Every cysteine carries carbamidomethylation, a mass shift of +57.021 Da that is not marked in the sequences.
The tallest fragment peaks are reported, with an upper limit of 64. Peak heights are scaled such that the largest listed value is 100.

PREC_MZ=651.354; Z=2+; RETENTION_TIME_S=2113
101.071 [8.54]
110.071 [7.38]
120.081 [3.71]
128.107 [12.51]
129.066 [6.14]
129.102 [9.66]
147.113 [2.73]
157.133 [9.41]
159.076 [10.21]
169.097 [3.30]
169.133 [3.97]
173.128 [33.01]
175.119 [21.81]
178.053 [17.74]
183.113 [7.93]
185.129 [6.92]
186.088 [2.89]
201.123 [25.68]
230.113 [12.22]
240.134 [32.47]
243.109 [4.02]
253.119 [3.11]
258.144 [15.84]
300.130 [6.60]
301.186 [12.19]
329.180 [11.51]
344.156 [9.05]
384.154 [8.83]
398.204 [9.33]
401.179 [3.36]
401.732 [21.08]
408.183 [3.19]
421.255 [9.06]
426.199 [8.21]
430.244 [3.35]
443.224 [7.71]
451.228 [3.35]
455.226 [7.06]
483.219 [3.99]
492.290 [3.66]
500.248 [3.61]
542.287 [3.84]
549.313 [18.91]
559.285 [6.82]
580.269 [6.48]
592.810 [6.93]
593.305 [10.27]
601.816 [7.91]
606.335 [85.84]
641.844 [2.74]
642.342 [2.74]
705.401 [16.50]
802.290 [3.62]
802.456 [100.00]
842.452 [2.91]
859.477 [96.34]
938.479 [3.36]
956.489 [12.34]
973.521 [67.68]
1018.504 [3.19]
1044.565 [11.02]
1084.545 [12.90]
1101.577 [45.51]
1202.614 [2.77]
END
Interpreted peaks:
175.119 → y1
421.255 → y3
492.290 → y4
549.313 → y5
606.335 → y6
705.401 → y7
802.456 → y8
401.732 → y8 2+
859.477 → y9
430.244 → y9 2+
973.521 → y10
1044.565 → y11
1101.577 → y12
601.816 → y13 2+
201.123 → b2
258.144 → b3
329.180 → b4
443.224 → b5
500.248 → b6
842.452 → y9-NH3
956.489 → y10-NH3
1084.545 → y12-NH3
592.810 → y13-H2O 2+
593.305 → y13-NH3 2+
183.113 → b2-H2O
240.134 → b3-H2O
426.199 → b5-NH3
483.219 → b6-NH3
580.269 → b7-NH3
173.128 → a2
301.186 → a4
642.342 → precursor-H2O 2+
101.071 → GA-CO internal
129.066 → GA internal
159.076 → TG internal
186.088 → AN internal
230.113 → TGA internal
243.109 → GAN internal
300.130 → GANG internal
344.156 → TGAN internal
120.081 → imm. F
Ranked matches:
1. VTGANGPVGGAFVR (99%)
Modifications: none
Theoretical neutral mass: 1300.6888 Da
Bonds covered: 12 of 13
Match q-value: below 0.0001
Species: Amycolatopsis mediterranei

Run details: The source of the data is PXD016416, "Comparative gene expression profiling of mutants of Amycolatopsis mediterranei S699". The sample derives from Amycolatopsis mediterranei S699. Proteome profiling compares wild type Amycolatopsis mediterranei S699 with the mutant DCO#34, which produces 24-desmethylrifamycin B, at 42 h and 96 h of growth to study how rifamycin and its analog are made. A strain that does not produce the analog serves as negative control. Conditions of this sample: material: cells. The enzyme used for digestion was trypsin. Run on Q Exactive.